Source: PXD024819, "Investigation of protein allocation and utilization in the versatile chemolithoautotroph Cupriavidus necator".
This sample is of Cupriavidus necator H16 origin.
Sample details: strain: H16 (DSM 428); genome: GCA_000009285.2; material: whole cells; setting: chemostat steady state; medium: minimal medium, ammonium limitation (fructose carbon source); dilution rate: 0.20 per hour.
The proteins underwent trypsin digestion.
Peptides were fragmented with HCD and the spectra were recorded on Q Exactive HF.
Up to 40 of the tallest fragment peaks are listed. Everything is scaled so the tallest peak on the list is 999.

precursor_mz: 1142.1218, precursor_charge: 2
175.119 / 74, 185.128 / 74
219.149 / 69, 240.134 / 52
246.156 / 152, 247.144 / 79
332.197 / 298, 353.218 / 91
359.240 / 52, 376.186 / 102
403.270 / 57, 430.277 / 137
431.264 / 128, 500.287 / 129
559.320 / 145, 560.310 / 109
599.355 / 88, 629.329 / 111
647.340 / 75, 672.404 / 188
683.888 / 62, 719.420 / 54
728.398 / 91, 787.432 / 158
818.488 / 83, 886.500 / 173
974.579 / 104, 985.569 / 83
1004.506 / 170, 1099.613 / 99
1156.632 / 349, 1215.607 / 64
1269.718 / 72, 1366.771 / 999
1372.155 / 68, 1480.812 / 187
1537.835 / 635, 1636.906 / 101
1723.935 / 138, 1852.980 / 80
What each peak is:
m/z 175.119: y1 +R
m/z 246.156: y2 +A
m/z 359.240: y3 +I
m/z 430.277: y4 +A
m/z 559.320: y5 +E
m/z 672.404: y6 +I
m/z 787.432: y7 +D
m/z 886.500: y8 +V
m/z 985.569: y9 +V
m/z 1099.613: y10 +N
m/z 1156.632: y11 +G
m/z 1269.718: y12 +L
m/z 1366.771: y13 +P
m/z 683.888: y13 2+
m/z 1480.812: y14 +N
m/z 1537.835: y15 +G
m/z 1636.906: y16 +V
m/z 1723.935: y17 +S
m/z 1852.980: y18 +E
m/z 185.128: b2 +AI
m/z 332.197: b3 +F
m/z 431.264: b4 +V
m/z 560.310: b5 +E
m/z 647.340: b6 +S
m/z 629.329: b6-H2O
m/z 728.398: b7-H2O
m/z 403.270: a4
m/z 219.149: internal-FV-CO
m/z 247.144: internal-FV
m/z 376.186: internal-FVE
Interpretation: AIFVESVGNPLGNVVDIEAIAR
Probability correct: 0.99
Precursor mass error: +0.9 ppm | Matched intensity: 85% | Backbone bonds with an ion: 20 of 21 | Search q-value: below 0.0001 | Observed mass: 2282.229 Da | Residues the ladder does not order: A1-I2